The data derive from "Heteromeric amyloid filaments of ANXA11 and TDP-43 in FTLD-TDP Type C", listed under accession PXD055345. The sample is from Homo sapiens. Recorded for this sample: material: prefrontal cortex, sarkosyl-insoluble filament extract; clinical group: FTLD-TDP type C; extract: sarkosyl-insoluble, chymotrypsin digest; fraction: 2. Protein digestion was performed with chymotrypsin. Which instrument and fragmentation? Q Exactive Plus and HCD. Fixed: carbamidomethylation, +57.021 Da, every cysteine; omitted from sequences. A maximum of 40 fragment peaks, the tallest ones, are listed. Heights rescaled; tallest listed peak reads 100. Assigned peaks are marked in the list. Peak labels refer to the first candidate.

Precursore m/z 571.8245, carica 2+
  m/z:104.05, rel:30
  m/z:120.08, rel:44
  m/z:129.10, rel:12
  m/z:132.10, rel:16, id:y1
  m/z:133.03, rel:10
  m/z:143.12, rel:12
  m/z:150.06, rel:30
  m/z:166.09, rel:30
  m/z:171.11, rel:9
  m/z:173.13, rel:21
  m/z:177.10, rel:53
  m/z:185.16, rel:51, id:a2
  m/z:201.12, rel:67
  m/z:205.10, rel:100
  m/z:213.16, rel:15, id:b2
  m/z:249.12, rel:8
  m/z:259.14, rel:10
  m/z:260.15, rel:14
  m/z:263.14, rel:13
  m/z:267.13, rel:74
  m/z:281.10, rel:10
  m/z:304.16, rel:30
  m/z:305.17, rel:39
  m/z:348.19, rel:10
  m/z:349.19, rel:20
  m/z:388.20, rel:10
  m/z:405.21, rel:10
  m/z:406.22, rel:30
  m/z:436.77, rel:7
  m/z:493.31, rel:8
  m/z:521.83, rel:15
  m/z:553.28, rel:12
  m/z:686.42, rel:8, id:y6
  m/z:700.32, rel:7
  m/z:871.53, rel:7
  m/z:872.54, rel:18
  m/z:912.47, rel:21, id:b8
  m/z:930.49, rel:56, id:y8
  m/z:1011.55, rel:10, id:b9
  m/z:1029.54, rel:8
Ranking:
1. LVDELRDAVL - almost certain
Elemental formula: C50H87N13O17
Calculated monoisotopic mass: 1141.6343 Da
Mass error: +0.1 ppm
Matched intensity: 19%
Bond coverage: 4 of 9
Source protein: ADP-ribosylation factor 4 (ARF4, P18085)
Protein positions: 112-121
Protein's organism: Homo sapiens
Observed mass: 1141.634 Da